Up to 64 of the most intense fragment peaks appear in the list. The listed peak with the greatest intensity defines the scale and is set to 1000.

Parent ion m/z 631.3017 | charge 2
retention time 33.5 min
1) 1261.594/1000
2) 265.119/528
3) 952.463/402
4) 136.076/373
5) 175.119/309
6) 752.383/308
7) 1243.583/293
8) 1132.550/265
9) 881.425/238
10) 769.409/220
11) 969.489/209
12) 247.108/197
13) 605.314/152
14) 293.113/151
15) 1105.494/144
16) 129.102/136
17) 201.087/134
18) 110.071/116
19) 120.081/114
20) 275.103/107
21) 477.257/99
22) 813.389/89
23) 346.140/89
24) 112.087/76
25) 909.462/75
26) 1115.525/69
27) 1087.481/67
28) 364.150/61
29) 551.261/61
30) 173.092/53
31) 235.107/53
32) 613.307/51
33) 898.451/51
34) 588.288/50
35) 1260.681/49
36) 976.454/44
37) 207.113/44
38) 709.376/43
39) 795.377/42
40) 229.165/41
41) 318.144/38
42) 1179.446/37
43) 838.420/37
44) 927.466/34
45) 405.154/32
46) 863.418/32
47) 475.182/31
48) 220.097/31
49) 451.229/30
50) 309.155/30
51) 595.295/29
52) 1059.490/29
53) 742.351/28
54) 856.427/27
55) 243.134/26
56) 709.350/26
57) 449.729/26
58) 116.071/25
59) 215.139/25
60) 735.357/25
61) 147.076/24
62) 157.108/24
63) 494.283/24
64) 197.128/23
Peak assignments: 175.119 = y(1), 494.283 = y(3), 769.409 = y(5), 898.451 = y(6), 449.729 = y(6) 2+, 969.489 = y(7), 1132.550 = y(8), 293.113 = b(2), 364.150 = b(3), 1087.481 = b(8), 157.108 = y(1)-H2O, 477.257 = y(3)-NH3, 605.314 = y(4)-NH3, 752.383 = y(5)-NH3, 881.425 = y(6)-NH3, 952.463 = y(7)-NH3, 1115.525 = y(8)-NH3, 275.103 = b(2)-H2O, 346.140 = b(3)-H2O, 475.182 = b(4)-H2O, 265.119 = a(2), 1059.490 = a(8), 1261.594 = p, 173.092 = int. AE-CO, 201.087 = int. AE, 207.113 = int. YA-CO, 235.107 = int. YA, 595.295 = int. FQYR, 112.087 = imm(R-NH3), 120.081 = imm(F), 136.076 = imm(Y)
Leading candidate: EYAEFQYRR - confident, 99%
Modifications: none; Molecular formula: C57H80N16O17; Calculated mass: 1260.5887 Da; Explained intensity: 73%; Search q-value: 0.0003; Observed mass: 1260.589 Da; Order not fixed by the main ion series: F5-Q6, Y7-R8

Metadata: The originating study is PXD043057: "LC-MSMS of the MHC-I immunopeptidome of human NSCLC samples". Species of origin: Homo sapiens. Conditions of this sample: material: lung tumor tissue; clinical group: non-small cell lung carcinoma; extract: MHC class I immunoprecipitation (W6/32), eluted peptides. These peptides were analyzed without prior protease digestion. The experiment used orbitrap as its mass spectrometer.